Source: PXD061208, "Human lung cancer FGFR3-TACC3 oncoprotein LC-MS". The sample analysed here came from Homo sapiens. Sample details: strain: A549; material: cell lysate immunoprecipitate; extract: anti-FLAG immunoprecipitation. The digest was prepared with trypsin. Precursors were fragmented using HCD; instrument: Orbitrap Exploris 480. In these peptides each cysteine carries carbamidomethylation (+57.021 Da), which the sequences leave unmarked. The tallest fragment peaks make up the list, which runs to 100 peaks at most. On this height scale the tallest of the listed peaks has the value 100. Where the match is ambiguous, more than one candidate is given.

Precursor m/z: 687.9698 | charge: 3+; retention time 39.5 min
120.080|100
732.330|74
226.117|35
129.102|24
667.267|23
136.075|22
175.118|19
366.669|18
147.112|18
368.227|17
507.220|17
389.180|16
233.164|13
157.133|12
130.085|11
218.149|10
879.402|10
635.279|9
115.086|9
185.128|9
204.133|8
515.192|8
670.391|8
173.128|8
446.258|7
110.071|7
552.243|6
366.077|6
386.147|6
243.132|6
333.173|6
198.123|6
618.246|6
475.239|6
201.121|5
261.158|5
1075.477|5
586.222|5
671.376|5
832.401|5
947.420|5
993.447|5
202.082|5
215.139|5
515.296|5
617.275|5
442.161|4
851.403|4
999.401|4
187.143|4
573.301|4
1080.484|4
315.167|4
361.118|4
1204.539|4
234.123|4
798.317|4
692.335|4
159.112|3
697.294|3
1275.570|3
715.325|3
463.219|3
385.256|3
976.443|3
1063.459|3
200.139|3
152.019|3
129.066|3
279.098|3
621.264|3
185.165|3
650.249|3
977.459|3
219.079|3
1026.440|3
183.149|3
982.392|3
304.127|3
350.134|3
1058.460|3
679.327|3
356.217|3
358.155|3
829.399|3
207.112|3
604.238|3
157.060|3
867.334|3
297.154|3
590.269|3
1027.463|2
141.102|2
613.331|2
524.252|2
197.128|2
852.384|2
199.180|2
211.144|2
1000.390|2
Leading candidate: IAPQYYDMSNFPQCEAK (near certain)
Mods: only the fixed ones; Calculated monoisotopic mass: 2060.8972 Da; Error: -4.7 ppm; Matched intensity: 63%; Bonds covered: 9 of 16; Source protein: ATP-dependent RNA helicase DHX15 (DHX15, O43143); Location: 761-777; Order taken from the database: I1-A2, P3-Y5, Y6-S9, C14-E15
What each peak is:
Imm-F 120.080
y1-H2O 129.102
y1-NH3 130.085
Imm-Y 136.075
y1 147.112
a2 157.133
b2 185.128
internal-PQ-CO 198.123
y2-H2O 200.139
y2-NH3 201.121
internal-SN 202.082
y2 218.149
internal-MS 219.079
internal-PQ 226.117
internal-YD 279.098
internal-APQ 297.154
y6-NH3²⁺ 358.155
internal-CEA 361.118
y6²⁺ 366.669
internal-PQC 386.147
internal-PQY 389.180
internal-YYD 442.161
y4 507.220
internal-PQCE 515.192
internal-PQYY 552.243
b5 573.301
internal-PQCEA 586.222
y5-H2O 617.275
y5-NH3 618.246
y5 635.279
internal-PQYYD 667.267
y6 732.330
y7 879.402
y8 993.447